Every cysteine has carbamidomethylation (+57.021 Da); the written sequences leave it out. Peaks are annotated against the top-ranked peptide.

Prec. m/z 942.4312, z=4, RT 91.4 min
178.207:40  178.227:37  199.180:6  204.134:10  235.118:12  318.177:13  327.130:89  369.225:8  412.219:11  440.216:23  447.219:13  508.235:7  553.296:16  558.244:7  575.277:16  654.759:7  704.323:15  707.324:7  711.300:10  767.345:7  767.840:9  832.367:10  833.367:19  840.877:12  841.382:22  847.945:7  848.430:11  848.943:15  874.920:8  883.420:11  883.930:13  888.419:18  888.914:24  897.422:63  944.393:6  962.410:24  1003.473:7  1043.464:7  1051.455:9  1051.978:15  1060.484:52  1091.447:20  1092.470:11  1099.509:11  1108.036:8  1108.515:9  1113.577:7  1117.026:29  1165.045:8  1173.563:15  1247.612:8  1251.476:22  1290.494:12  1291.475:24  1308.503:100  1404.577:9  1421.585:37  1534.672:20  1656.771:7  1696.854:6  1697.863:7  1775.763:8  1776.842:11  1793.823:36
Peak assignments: 204.134 is y2, 235.118 is b2, 318.177 is y3, 327.130 is int(PND), 440.216 is int(IPND), 447.219 is y4, 508.235 is b4, 553.296 is int(PNDIL), 575.277 is y5, 654.759 is y11^2+, 704.323 is y6, 707.324 is b17^3+, 711.300 is y12^2+, 767.345 is b12^2+, 767.840 is y13^2+, 832.367 is b13-17^2+, 833.367 is y7, 840.877 is b13^2+, 841.382 is b13^2+ isotope, 888.419 is b14-18^2+, 888.914 is b14-17^2+, 897.422 is b14^2+, 944.393 is y8-18, 962.410 is y8, 1051.978 is b17-17^2+, 1060.484 is b17^2+, 1091.447 is y9, 1108.515 is b18-17^2+, 1117.026 is b18^2+, 1165.045 is b19-17^2+, 1173.563 is b19^2+, 1251.476 is y10, 1290.494 is y11-18, 1291.475 is y11-17, 1308.503 is y11, 1404.577 is y12-17, 1421.585 is y12, 1534.672 is y13, 1793.823 is b14
Peptide call: HPCITK[GG]TFFGDDFIPNDILIGCEEEEQENGK
Assignment confidence: 99%
Modifications: a diglycine remnant of ubiquitin on K6
Elemental formula: C163H244N42O57S2
Share of listed intensity explained: 75%
Cleavages seen: 18 of 30
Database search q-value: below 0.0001
Protein's organism: Homo sapiens
Precursor neutral mass: 3765.696 Da

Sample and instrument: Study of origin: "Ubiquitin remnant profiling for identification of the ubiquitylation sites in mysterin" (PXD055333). Sampled organism(s): Homo sapiens. Experimental condition: strain: HEK293T; material: cells; genotype: mysterin RING finger mutant (H4014N) overexpression; extract: K-ε-GG ubiquitin remnant peptide enrichment. Digestion of the proteins employed trypsin. Spectra from Orbitrap Fusion Lumos, fragmentation method HCD.